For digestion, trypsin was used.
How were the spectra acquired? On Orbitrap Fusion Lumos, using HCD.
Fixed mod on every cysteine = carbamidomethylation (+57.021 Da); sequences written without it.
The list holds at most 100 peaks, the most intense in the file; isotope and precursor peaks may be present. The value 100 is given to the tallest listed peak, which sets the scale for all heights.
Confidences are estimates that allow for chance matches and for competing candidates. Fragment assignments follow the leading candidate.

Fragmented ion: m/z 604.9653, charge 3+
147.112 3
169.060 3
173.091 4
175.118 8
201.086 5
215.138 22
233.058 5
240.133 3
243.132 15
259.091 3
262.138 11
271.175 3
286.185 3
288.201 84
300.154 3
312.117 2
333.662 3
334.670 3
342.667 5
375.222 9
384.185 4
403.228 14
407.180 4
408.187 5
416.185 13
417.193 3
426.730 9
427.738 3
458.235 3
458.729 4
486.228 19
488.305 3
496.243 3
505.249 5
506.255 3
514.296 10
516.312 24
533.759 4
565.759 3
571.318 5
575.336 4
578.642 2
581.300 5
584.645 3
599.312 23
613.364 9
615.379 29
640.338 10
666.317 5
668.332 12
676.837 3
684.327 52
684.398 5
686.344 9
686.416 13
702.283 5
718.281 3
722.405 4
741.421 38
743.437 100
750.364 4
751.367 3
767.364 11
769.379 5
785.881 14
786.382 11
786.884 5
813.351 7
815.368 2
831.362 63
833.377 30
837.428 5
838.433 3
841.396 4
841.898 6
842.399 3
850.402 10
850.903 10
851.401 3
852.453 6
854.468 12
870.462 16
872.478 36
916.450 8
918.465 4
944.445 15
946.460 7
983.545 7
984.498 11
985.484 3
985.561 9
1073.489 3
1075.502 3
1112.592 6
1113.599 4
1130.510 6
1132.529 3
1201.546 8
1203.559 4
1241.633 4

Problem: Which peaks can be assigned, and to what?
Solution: y_1 = 147.112 | a_2 = 215.138 | b_2 = 243.132 | y_2 = 262.138 | y_3 = 375.222 | y_4 = 488.305 | y_5 = 575.336 | y_11-H2O 2+ = 676.837 | y_6 = 722.405 | y_12 2+ = 750.364 | y_13 2+ = 785.881 | y_13 2+ isotope = 786.382 | y_13 2+ 2nd isotope = 786.884 | y_7 = 837.428 | y_7 isotope = 838.433 | y_14-H2O 2+ = 841.396 | y_14-H2O 2+ isotope = 841.898 | y_14-H2O 2+ 2nd isotope = 842.399 | y_14 2+ = 850.402 | y_14 2+ isotope = 850.903 | y_14 2+ 2nd isotope = 851.401 | y_8 = 984.498 | y_9 = 1112.592 | y_9 isotope = 1113.599 | y_10 = 1241.633

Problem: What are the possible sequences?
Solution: IEAEEEKFDFSILDK [very strong, 99%]